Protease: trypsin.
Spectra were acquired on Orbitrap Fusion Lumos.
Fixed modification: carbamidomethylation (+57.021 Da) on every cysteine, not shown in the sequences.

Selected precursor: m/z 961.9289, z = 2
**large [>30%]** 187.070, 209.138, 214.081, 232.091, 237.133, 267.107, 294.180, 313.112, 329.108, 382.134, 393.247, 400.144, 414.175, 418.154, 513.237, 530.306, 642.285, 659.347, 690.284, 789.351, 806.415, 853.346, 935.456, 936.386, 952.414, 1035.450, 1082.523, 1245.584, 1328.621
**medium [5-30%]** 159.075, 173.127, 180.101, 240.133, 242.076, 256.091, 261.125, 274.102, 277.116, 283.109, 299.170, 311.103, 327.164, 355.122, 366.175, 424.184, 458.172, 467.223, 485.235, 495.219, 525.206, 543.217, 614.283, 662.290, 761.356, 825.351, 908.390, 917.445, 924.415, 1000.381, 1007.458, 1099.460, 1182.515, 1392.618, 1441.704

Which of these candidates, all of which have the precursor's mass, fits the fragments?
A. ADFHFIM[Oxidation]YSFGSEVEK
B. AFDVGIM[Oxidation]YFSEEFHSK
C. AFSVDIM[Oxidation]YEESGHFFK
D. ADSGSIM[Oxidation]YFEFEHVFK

D, peptide ADSGSIM[Oxidation]YFEFEHVFK.

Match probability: 0.99
Peak identities:
y4 530.306
y10-CH4SO 1328.621
y2 294.180
y8 1082.523
y9 1245.584
b5-H2O 400.144
y6 806.415
y7 935.456
int. FEH 414.175
y3 393.247
y5 659.347
b2 187.070
b5 418.154
int. SGS-H2O 214.081
b4-H2O 313.112
int. SGS 232.091
int. EHV 366.175
int. EFEH 543.217
y10 1392.618
int. IM[Oxidation]Y 424.184
b3 274.102
b3-H2O 256.091
int. M[Oxidation]YF 458.172
y11-CH4SO 1441.704
y7-H2O 917.445
a2 159.075